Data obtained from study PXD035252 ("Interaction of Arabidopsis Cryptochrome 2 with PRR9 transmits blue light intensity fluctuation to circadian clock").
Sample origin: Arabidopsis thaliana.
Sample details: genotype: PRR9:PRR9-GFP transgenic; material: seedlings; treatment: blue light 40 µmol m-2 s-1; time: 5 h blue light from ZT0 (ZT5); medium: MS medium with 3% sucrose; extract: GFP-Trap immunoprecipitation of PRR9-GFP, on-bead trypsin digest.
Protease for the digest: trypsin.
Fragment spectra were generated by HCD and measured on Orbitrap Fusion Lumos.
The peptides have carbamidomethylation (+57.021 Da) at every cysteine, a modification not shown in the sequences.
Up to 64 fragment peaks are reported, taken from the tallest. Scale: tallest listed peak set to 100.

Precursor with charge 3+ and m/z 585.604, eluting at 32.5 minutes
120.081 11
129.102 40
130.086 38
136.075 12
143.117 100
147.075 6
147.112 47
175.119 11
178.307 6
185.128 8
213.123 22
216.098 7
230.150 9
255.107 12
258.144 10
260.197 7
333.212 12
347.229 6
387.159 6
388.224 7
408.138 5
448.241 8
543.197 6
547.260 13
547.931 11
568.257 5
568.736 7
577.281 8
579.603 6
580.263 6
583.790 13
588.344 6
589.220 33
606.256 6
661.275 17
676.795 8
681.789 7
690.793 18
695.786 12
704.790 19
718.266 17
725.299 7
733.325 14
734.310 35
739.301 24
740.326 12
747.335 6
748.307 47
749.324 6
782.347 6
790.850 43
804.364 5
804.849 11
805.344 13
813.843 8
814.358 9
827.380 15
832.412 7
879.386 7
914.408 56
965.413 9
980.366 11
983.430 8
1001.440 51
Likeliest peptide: DRDSDEFDRGQSSLK
Assignment confidence: 99%
Mods: none | Formula: C70H111N23O30 | Theoretical neutral mass: 1753.7867 Da | Explained intensity: 42% | Bonds covered: 10 of 14 | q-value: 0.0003
Assignments:
120.081 11 "Imm-F"
129.102 40 "y1-18"
130.086 38 "y1-17"
136.075 12 "?"
143.117 100 "?"
147.075 6 "?"
147.112 47 "y1"
175.119 11 "?"
178.307 6 "?"
185.128 8 "?"
213.123 22 "?"
216.098 7 "?"
230.150 9 "?"
255.107 12 "b2-17"
258.144 10 "?"
260.197 7 "y2"
333.212 12 "?"
347.229 6 "y3"
387.159 6 "b3"
388.224 7 "y7^2"
408.138 5 "?"
448.241 8 "?"
543.197 6 "?"
547.260 13 "y14^3"
547.931 11 "?"
568.257 5 "?"
568.736 7 "b9^2"
577.281 8 "?"
579.603 6 "precursor-18^3"
580.263 6 "?"
583.790 13 "y10^2"
588.344 6 "?"
589.220 33 "b5"
606.256 6 "?"
661.275 17 "b11^2"
676.795 8 "?"
681.789 7 "?"
690.793 18 "?"
695.786 12 "b12-18^2"
704.790 19 "b12^2"
718.266 17 "b6"
725.299 7 "?"
733.325 14 "y13-18^2"
734.310 35 "?"
739.301 24 "b13-18^2"
740.326 12 "?"
747.335 6 "?"
748.307 47 "b13^2"
749.324 6 "?"
782.347 6 "?"
790.850 43 "?"
804.364 5 "?"
804.849 11 "b14^2"
805.344 13 "b14^2 M+1"
813.843 8 "?"
814.358 9 "?"
827.380 15 "?"
832.412 7 "?"
879.386 7 "?"
914.408 56 "?"
965.413 9 "?"
980.366 11 "b8"
983.430 8 "?"
1001.440 51 "?"